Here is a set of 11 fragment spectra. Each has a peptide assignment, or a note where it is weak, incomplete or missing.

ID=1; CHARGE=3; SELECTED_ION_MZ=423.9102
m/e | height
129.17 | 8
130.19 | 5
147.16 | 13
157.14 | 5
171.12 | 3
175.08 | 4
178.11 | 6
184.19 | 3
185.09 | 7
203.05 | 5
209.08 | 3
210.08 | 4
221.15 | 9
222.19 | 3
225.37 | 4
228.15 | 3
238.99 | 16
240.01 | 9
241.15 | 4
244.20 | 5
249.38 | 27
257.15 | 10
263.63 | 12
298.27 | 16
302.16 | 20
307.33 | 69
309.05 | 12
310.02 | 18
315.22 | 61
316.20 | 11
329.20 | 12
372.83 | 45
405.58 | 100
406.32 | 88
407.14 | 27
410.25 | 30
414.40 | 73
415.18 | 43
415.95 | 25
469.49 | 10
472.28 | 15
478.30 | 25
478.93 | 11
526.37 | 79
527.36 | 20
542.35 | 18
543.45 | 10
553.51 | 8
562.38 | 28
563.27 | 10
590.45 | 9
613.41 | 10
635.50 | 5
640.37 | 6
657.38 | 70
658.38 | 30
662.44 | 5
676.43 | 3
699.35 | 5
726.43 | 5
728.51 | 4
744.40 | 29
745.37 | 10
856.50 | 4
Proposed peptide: none found

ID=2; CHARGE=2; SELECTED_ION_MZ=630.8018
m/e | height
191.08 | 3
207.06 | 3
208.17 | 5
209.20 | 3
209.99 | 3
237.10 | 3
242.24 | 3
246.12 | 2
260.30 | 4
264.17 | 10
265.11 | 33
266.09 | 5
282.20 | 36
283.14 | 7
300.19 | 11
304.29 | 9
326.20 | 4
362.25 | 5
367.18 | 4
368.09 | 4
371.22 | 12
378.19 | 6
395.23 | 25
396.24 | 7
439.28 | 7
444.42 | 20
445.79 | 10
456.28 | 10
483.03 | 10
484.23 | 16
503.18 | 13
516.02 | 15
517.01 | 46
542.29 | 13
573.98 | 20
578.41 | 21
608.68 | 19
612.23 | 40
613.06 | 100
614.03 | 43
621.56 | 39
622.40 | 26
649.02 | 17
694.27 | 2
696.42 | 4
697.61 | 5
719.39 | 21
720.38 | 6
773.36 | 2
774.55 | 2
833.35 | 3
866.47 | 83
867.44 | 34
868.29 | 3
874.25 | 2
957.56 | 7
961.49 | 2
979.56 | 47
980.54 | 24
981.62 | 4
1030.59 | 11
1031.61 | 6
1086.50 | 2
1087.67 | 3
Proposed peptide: SH(+57.02)IFATNEER
Estimated confidence: 0.60
Close rivals: (+57.02)-SHIFATNEER (0.10)
The site of the modification is ambiguous.
Fragment matches for the first candidate:
y2 304.29
y6 719.39
y7 866.47
y8 979.56
b2 282.20
b3 395.23
b4 542.29
b8 957.56
b9 1086.50
y8-H2O 961.49
y9-H2O++ 578.41
b2-H2O 264.17
b3-NH3 378.19
b6-H2O 696.42
a3 367.18
parent-H2O++ 621.56
b3 isotope 396.24
y6 isotope 720.38
y7 isotope 867.44
y8 isotope 980.54

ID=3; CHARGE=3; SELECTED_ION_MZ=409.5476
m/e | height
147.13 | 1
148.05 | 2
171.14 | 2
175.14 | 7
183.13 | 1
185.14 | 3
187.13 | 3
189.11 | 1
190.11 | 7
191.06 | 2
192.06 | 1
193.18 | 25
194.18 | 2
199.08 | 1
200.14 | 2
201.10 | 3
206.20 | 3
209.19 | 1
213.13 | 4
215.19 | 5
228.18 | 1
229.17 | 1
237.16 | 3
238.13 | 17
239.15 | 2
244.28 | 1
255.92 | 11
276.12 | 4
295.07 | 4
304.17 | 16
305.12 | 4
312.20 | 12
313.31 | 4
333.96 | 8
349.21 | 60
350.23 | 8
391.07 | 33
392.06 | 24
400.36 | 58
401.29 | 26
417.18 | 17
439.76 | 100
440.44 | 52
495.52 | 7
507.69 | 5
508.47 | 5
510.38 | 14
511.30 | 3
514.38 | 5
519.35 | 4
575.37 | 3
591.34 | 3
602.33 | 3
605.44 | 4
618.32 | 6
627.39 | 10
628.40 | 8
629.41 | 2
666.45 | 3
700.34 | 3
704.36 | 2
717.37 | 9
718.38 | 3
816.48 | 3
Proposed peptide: (+57.02)-YQPDGVVVHR
Estimated confidence: 0.70
Close rivals: none
Fragment matches:
y1 175.14
y2 312.20
y3++ 206.20
y4 510.38
y4++ 255.92
y6 666.45
y6++ 333.96
y7++ 391.07
y8++ 439.76
b2 349.21
b5 618.32
b6 717.37
b7 816.48
b6-NH3 700.34
a1 193.18
b2 isotope 350.23
y4 isotope 511.30
b6 isotope 718.38

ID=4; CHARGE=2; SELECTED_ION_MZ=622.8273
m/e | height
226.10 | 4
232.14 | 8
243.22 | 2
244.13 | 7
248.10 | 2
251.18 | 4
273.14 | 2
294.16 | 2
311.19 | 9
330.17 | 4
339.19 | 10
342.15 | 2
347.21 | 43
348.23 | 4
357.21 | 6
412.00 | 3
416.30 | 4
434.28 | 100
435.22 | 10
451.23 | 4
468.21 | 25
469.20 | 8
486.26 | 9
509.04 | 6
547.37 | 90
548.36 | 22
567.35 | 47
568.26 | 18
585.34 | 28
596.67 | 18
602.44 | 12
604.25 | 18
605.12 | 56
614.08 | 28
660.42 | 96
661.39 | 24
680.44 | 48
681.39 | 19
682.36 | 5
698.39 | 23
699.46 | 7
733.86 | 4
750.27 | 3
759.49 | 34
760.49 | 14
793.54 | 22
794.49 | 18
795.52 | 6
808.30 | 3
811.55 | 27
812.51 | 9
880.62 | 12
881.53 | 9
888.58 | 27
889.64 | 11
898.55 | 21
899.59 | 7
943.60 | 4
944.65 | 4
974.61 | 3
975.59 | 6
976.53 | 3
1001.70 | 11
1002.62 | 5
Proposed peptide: ENIEVILSN(+0.98)GR
Estimated confidence: 0.98
Close rivals: none
Fragment matches:
y2 232.14
y3 347.21
y4 434.28
y5 547.37
y6 660.42
y7 759.49
y8 888.58
y9 1001.70
b2 244.13
b3 357.21
b4 486.26
b5 585.34
b6 698.39
b7 811.55
b8 898.55
y3-NH3 330.17
y4-H2O 416.30
b2-H2O 226.10
b3-H2O 339.19
b4-H2O 468.21
b5-H2O 567.35
b6-H2O 680.44
b7-H2O 793.54
b8-H2O 880.62
parent-H2O++ 614.08
y4 isotope 435.22
y5 isotope 548.36
b5-H2O isotope 568.26
y6 isotope 661.39
b6 isotope 699.46
y7 isotope 760.49
b7 isotope 812.51
y8 isotope 889.64
b8 isotope 899.59
y9 isotope 1002.62

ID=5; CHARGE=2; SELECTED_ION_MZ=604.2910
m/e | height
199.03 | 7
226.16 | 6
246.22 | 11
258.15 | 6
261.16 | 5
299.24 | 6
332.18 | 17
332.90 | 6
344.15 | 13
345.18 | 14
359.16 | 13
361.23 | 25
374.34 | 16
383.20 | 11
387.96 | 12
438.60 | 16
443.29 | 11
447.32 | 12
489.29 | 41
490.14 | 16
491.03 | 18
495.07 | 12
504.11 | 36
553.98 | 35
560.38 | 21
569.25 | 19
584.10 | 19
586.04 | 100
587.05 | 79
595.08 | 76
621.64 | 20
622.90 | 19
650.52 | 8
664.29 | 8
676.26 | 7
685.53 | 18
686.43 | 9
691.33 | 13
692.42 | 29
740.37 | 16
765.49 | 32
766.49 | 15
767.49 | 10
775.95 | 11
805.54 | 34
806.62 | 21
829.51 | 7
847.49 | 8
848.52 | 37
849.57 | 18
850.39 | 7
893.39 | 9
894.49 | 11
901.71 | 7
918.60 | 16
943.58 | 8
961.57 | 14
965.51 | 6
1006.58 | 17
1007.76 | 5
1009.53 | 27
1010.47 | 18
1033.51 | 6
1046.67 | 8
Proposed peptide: TPS(+27.99)EYIQWR
Estimated confidence: 0.85
Close rivals: none
Fragment matches:
y2 361.23
y3 489.29
y5 765.49
y5++ 383.20
y6 894.49
y7 1009.53
y8++ 553.98
b2 199.03
b4 443.29
b7 847.49
b8 1033.51
y2-NH3 344.15
b7-H2O 829.51
parent-H2O++ 595.08
y3 isotope 490.14
y5 isotope 766.49
y7 isotope 1010.47

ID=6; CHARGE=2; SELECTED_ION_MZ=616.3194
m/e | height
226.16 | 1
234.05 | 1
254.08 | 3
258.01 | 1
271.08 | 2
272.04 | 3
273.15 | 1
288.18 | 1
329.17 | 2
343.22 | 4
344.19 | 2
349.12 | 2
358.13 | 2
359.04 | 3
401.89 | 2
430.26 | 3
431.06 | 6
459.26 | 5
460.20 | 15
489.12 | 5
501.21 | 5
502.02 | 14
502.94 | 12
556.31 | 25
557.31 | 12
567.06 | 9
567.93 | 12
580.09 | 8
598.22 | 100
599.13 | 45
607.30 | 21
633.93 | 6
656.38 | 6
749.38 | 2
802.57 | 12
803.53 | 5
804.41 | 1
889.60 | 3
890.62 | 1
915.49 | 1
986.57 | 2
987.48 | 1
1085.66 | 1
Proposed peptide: (+27.99)-QDASPKPYAVK
Estimated confidence: 0.35
Close rivals: none
Fragment matches:
y7 802.57
y7++ 401.89
y8 889.60
b2 272.04
b3 343.22
b4 430.26
b8 915.49
b9 986.57
b2-H2O 254.08
parent-H2O++ 607.30
y7 isotope 803.53
y8 isotope 890.62
b9 isotope 987.48

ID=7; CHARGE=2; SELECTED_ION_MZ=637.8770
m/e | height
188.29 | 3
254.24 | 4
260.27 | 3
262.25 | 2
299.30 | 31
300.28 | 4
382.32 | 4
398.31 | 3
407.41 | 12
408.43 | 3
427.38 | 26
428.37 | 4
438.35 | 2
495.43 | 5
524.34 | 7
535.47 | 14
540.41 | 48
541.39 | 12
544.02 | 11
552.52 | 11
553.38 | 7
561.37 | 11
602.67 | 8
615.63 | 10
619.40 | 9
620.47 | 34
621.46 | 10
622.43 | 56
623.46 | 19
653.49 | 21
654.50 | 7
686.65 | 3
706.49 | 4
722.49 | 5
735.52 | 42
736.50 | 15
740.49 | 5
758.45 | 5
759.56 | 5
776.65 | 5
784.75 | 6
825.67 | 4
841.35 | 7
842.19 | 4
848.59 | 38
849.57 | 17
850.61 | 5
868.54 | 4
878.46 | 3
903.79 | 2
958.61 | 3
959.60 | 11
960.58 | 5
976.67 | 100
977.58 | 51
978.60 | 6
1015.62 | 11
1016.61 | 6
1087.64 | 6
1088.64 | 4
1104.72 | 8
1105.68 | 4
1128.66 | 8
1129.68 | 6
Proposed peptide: (+57.02)-IQQLISQFLK
Estimated confidence: 0.90
Close rivals: none
Fragment matches:
y2 260.27
y3 407.41
y4 535.47
y5 622.43
y6 735.52
y7 848.59
y8 976.67
y9 1104.72
b2 299.30
b3 427.38
b4 540.41
b5 653.49
b6 740.49
b7 868.54
b8 1015.62
b9 1128.66
y8-H2O 958.61
y8-NH3 959.60
y9-NH3 1087.64
y9-H2O++ 544.02
b6-H2O 722.49
y3 isotope 408.43
b3 isotope 428.37
b4 isotope 541.39
y5 isotope 623.46
b5 isotope 654.50
y6 isotope 736.50
y7 isotope 849.57
y8-NH3 isotope 960.58
y8 isotope 977.58
b8 isotope 1016.61
y9-NH3 isotope 1088.64
y9 isotope 1105.68
b9 isotope 1129.68

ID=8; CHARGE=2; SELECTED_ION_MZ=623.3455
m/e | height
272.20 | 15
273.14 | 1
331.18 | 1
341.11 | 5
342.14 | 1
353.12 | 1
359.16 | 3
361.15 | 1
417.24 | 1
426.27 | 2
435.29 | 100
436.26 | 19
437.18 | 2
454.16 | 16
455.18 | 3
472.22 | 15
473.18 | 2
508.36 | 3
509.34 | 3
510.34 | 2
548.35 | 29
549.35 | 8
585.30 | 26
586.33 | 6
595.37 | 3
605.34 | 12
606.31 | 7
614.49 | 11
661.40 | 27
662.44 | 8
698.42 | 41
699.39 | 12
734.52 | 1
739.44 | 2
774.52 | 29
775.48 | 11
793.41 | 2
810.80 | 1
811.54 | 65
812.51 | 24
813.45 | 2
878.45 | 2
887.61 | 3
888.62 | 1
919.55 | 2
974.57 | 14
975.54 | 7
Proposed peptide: (+27.99)-QDSILIIYPR
Estimated confidence: 0.90
Close rivals: none
Fragment matches:
y3 435.29
y4 548.35
y5 661.40
y6 774.52
y7 887.61
b3 359.16
b4 472.22
b5 585.30
b6 698.42
b7 811.54
b3-H2O 341.11
b4-H2O 454.16
a3 331.18
y2 or b2 272.20
b8 or y8 974.57
parent-H2O++ 614.49
y3 isotope 436.26
b4 isotope 473.18
y4 isotope 549.35
b5 isotope 586.33
y5 isotope 662.44
b6 isotope 699.39
y6 isotope 775.48
b7 isotope 812.51
y7 isotope 888.62

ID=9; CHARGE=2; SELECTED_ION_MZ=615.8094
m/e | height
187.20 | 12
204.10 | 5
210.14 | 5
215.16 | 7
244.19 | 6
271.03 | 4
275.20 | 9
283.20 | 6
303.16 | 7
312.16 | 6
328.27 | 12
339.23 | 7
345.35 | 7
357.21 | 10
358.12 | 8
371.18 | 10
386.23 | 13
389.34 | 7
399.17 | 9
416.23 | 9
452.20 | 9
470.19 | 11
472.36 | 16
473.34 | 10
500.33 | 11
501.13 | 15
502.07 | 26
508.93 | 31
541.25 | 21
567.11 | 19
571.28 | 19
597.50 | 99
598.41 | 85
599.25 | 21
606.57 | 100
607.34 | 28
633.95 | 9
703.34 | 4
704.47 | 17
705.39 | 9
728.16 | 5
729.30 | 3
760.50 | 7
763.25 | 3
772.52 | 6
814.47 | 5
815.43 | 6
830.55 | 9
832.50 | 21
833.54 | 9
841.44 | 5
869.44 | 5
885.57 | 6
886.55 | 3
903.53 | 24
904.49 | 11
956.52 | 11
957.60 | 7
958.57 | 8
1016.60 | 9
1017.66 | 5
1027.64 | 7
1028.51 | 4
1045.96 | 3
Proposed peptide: no reliable match

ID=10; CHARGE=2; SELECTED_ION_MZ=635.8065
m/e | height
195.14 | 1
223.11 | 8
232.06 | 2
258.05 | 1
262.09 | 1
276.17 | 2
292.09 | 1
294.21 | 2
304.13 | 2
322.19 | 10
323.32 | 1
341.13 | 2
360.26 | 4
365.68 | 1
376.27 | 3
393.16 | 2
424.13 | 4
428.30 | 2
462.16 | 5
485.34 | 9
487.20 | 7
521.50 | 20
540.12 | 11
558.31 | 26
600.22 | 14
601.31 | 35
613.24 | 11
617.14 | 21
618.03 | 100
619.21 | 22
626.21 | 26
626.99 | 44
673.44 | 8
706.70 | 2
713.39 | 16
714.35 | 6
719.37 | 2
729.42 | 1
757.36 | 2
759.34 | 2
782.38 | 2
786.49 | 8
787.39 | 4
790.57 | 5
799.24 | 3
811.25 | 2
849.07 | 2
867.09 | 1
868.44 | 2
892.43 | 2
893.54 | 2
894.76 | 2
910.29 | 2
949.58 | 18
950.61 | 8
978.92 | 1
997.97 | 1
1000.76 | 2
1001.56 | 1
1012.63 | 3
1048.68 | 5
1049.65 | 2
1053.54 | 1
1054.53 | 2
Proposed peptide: (+27.99)-GHVYIDPNEAK
Estimated confidence: 0.85
Close rivals: none
Fragment matches:
y5 558.31
y6 673.44
y7 786.49
y8 949.58
y9 1048.68
b2 223.11
b3 322.19
b4 485.34
b6 713.39
b9 1053.54
b3-H2O 304.13
parent-H2O++ 626.99
b6 isotope 714.35
y7 isotope 787.39
y8 isotope 950.61
y9 isotope 1049.65

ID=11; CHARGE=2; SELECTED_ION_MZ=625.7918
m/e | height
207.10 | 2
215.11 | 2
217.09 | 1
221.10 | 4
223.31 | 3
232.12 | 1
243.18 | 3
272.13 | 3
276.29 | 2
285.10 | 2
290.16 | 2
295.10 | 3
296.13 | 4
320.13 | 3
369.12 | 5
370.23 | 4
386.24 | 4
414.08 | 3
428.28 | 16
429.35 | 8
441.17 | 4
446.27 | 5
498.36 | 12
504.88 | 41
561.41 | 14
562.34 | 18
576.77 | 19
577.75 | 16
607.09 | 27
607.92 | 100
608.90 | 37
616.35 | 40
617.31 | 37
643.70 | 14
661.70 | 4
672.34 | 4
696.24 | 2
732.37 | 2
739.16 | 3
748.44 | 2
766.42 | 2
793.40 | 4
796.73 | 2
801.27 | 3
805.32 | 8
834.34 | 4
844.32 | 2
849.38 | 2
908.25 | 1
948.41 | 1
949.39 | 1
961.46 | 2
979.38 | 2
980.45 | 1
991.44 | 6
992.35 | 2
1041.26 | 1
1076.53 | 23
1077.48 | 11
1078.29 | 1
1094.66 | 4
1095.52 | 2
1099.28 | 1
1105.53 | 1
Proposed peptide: LEFD(+57.02)QDRDR
Estimated confidence: 0.75
Close rivals: none
Fragment matches:
y2 290.16
y3 446.27
y4 561.41
y7++ 504.88
b2 243.18
b4 562.34
b6 805.32
b7 961.46
b8 1076.53
y3-H2O 428.28
y6-NH3 844.32
y7-NH3 991.44
parent-H2O++ 616.35
y7-NH3 isotope 992.35
b8 isotope 1077.48

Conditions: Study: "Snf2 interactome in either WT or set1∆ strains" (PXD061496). Taxonomy: Saccharomyces cerevisiae. Protease: trypsin. Spectra from Orbitrap Fusion. Fragment tolerance: 0.5 m/z.